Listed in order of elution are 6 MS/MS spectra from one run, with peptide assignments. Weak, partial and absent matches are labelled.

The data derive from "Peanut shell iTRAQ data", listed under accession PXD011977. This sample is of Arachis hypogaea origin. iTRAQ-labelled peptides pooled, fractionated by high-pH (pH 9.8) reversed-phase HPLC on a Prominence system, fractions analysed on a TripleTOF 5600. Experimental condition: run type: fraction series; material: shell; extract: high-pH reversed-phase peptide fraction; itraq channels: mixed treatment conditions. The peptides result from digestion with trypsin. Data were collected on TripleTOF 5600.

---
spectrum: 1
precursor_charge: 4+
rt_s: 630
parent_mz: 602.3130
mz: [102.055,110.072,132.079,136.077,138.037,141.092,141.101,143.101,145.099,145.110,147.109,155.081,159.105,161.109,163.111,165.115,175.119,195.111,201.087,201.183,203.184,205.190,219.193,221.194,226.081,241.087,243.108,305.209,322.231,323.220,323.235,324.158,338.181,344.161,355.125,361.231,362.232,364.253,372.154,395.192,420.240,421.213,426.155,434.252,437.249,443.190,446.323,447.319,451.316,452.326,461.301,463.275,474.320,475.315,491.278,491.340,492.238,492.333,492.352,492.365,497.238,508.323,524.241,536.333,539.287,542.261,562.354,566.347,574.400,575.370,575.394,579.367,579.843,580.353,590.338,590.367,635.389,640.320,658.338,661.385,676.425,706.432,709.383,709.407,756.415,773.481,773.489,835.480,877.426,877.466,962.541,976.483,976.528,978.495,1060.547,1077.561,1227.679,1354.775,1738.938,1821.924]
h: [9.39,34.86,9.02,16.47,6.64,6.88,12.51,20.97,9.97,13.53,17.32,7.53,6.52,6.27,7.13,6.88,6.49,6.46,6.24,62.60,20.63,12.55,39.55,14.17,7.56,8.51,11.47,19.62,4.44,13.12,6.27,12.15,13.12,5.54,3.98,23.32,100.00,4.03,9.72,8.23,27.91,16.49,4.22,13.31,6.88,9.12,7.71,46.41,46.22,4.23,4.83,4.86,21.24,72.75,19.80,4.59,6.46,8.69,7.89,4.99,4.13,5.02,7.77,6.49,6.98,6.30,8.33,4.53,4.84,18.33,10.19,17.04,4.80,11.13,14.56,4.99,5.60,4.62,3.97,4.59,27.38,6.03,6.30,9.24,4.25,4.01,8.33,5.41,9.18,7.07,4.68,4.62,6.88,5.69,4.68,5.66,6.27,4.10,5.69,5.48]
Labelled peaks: y1 = 451.32 | imm(H) = 110.07 | tag ion = 305.21 | b2 = 243.11 | y2 = 580.35 | b3 = 372.15 | imm(E) = 102.06 | y3 = 709.41 | b4 = 443.19 | y2-18 = 562.35 | b5-18 = 524.24 | b2-17 = 226.08 | b10^2 = 539.29 | b5 = 542.26 | b9 = 978.50 | b10 = 1077.56 | a3 = 344.16 | b10-17 = 1060.55 | b4-17 = 426.16 | b3-17 = 355.13
Proposed peptide: NQEAVVVTHVPPPEAEEEK[iTRAQ8plex] - 99%
Mods: an iTRAQ 8-plex tag on K19 | Species: Arachis hypogaea

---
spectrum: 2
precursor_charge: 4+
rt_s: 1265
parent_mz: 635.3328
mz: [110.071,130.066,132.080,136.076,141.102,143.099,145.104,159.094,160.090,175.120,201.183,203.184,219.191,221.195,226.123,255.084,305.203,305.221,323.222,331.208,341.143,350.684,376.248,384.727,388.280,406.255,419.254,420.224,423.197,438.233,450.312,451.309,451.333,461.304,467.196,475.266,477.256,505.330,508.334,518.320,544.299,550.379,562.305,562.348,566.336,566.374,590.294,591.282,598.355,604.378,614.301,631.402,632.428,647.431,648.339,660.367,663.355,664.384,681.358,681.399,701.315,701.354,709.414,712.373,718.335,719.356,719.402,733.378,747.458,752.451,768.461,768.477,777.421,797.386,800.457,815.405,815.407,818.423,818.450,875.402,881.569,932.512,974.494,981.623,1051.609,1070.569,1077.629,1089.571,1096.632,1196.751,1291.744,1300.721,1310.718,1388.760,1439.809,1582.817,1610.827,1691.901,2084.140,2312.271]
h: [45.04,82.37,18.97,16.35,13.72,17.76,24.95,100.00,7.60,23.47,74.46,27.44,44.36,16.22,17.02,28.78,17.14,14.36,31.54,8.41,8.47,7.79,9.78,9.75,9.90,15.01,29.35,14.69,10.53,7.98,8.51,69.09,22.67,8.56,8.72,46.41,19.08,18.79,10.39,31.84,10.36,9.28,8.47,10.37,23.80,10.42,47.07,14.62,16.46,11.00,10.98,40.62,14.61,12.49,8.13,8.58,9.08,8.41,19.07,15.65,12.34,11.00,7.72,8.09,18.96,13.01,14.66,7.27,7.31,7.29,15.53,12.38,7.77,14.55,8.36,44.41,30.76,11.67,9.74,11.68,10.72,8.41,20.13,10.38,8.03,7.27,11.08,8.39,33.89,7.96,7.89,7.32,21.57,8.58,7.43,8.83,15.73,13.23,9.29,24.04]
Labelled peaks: y6 = 590.29 | y5 = 475.27 | imm(H) = 110.07 | y8 = 815.41 | b3 = 631.40 | b7 = 1096.63 | b2 = 518.32 | b1 = 419.25 | y1 = 175.12 | b9 = 1310.72 | y7 = 718.34 | b8^2 = 598.36 | b12 = 1610.83 | b4 = 768.46 | y8-18 = 797.39 | y7-17 = 701.32 | internal-PQN[Deamidated] = 341.14 | y3 = 331.21 | b11^2 = 777.42
Proposed peptide: [iTRAQ8plex]-NVLHLTNVDQN[Deamidated]GLPQN[Deamidated]GSVGR - 80% or [iTRAQ8plex]-NVLHLTNVDQNGLPQN[Deamidated]GSVGR at M+1 - 10%

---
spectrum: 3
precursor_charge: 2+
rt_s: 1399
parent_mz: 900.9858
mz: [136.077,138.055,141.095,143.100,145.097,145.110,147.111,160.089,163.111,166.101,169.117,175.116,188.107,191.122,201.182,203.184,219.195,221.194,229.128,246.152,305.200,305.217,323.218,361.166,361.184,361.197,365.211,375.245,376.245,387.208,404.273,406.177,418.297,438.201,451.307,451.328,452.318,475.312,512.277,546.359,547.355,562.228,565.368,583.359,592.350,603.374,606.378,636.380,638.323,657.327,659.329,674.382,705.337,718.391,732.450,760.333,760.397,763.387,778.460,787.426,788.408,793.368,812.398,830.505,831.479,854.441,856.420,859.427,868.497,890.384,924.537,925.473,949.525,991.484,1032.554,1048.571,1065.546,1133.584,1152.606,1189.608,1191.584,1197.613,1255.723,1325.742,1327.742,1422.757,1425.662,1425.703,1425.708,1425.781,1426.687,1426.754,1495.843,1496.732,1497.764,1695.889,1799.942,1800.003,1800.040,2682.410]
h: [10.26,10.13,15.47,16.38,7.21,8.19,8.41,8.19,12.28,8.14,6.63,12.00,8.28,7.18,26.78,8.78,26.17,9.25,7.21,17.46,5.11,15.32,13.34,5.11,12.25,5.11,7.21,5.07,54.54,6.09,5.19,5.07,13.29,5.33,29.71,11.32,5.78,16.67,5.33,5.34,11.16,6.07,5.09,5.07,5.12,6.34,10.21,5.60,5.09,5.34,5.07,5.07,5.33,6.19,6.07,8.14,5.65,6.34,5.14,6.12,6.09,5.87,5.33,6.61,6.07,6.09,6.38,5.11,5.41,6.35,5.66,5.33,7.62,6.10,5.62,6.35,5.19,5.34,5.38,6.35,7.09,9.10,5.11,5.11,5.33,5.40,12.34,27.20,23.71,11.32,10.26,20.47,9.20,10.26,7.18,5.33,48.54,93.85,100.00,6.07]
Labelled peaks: b1 = 376.25 | y14 = 1425.71 | y2 = 246.15 | y3 = 361.18 | y1 = 175.12 | y2-17 = 229.13 | b7-18 = 924.54 | b12-18 = 1422.76 | y8 = 859.43 | b11 = 1325.74
Proposed peptide: [iTRAQ8plex]-APPVAAMVGINN[Deamidated]DAR - 65%

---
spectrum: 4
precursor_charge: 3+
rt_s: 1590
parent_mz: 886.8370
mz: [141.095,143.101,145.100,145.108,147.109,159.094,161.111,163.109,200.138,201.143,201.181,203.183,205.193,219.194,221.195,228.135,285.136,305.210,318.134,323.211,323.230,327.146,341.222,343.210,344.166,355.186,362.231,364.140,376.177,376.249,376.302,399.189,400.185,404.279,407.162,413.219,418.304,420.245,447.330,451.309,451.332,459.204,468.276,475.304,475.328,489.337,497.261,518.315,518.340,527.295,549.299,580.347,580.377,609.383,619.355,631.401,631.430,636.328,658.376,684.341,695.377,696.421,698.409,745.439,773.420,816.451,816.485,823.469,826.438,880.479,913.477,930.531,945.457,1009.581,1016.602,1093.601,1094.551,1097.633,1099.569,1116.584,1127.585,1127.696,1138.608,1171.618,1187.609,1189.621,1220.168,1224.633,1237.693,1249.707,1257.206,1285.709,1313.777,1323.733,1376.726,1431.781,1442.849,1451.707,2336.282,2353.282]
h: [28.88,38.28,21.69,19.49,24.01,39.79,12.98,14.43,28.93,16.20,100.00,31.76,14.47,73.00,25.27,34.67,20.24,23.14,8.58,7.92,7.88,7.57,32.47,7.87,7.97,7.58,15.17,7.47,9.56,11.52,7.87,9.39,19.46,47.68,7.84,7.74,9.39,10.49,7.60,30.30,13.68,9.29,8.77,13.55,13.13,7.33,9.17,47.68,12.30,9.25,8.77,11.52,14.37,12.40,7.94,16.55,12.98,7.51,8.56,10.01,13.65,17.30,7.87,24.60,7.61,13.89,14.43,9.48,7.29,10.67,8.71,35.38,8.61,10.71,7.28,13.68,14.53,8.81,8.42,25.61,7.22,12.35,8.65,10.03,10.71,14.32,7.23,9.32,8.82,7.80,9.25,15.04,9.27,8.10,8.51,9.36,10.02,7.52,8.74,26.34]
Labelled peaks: b1 = 404.28 | b2 = 518.32 | imm(W) = 159.09 | b6 = 930.53 | b4 = 745.44 | tag ion = 305.21 | b3 = 631.40 | b5 = 816.49 | y3 = 695.38 | y4 = 1127.70 | y7 = 1442.85 | b10 = 1431.78 | y6 = 1313.78 | b7-17 = 1099.57
Proposed peptide: [iTRAQ8plex]-VNINANWVESVK[iTRAQ8plex]DEK[iTRAQ8plex] at M+1 - 99%
Mods: an iTRAQ 8-plex tag on the N-terminus, an iTRAQ 8-plex tag on K12 and an iTRAQ 8-plex tag on K15 | Species: Arachis hypogaea

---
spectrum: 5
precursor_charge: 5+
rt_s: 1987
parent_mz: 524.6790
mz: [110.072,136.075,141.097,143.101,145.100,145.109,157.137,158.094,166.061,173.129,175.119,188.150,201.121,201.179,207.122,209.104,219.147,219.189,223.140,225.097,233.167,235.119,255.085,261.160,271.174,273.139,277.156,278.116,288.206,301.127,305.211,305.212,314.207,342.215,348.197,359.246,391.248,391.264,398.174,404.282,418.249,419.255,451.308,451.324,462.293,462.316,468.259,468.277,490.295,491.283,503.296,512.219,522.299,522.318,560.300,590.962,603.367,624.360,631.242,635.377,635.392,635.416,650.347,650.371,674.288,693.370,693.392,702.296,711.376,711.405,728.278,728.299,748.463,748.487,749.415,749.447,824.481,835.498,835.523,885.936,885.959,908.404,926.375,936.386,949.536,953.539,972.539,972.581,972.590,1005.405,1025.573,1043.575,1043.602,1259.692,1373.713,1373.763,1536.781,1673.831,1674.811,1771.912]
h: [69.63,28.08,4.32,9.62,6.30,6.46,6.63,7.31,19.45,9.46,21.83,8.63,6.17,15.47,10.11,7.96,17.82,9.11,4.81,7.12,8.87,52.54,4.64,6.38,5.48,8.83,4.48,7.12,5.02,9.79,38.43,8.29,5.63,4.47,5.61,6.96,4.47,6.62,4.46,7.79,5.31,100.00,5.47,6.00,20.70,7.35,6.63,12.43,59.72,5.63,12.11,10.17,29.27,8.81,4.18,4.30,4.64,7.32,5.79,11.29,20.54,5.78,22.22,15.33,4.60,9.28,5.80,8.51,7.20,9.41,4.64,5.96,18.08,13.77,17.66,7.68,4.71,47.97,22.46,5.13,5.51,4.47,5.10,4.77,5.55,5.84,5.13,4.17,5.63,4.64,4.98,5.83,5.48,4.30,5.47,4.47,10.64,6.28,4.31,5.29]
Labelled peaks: b1 = 419.26 | imm(H) = 110.07 | b2 = 490.30 | internal-PH = 235.12 | y7 = 835.50 | y4 = 522.30 | imm(Y) = 136.08 | y1 = 175.12 | a2 = 462.29 | y5 = 635.39 | y6 = 748.46 | y13 = 1536.78 | internal-PH-28 = 207.12 | internal-HY = 301.13 | internal-LF-28 = 233.17 | tag ion = 305.21 | internal-AH = 209.10 | y1-17 = 158.09 | internal-HS = 225.10 | internal-YN = 278.12 | y3 = 359.25 | a1 = 391.26 | internal-LF = 261.16 | y14 = 1673.83 | internal-PHYNTN[Deamidated] = 728.30 | internal-SII = 314.21 | y15^2 = 885.96 | y2-17 = 271.17 | y9 = 1043.60 | y12 = 1373.71 | y7^2 = 418.25 | y2 = 288.21 | y9-18 = 1025.57 | b3 = 603.37 | internal-IY = 277.16 | y3-17 = 342.22 | y15^3 = 590.96 | y11 = 1259.69 | y8 = 972.58
Proposed peptide: [iTRAQ8plex]-NALFVPHYNTN[Deamidated]AHSIIYALR - 70% or [iTRAQ8plex]-NALFVPHYN[Deamidated]TNAHSIIYALR - 25%

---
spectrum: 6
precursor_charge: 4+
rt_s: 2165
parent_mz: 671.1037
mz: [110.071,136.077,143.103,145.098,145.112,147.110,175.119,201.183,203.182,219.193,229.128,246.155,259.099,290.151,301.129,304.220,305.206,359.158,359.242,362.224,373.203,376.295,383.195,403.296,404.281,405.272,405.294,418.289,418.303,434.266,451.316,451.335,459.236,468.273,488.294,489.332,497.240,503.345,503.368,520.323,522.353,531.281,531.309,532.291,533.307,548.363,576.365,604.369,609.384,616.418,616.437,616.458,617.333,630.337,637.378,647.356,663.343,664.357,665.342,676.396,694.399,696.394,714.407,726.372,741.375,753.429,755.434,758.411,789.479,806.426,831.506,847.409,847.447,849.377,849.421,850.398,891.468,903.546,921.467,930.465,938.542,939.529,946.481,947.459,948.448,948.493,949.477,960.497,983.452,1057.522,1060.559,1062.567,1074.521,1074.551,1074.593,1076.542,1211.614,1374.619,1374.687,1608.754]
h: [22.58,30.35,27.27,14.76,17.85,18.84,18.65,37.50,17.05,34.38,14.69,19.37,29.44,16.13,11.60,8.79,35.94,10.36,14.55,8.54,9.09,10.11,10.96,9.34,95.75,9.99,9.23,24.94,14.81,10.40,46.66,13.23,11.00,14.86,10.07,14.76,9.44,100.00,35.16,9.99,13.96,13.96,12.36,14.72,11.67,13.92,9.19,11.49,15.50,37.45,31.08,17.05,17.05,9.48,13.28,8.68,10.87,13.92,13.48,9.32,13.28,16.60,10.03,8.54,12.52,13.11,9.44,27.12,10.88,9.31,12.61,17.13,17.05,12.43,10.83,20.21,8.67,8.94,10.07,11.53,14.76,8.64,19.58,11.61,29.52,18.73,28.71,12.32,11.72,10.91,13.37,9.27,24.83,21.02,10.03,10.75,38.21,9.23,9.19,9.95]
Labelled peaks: b2 = 503.35 | b1 = 404.28 | y10 = 1211.61 | b3 = 616.44 | imm(Y) = 136.08 | imm(H) = 110.07 | y9 = 1074.55 | y2 = 246.16 | y1 = 175.12 | y7 = 847.41 | y5 = 617.33 | y2-17 = 229.13 | y3 = 359.24 | y8 = 960.50 | y16^2 = 983.45 | y9-17 = 1057.52 | y13 = 1608.75 | y11 = 1374.69
Proposed peptide: [iTRAQ8plex]-VVLVNQDSFYHNLTEEELAR at M+1 - 90% or [iTRAQ8plex]-VVLVN[Deamidated]QDSFYHNLTEEELAR - 5%
Mods: an iTRAQ 8-plex tag on the N-terminus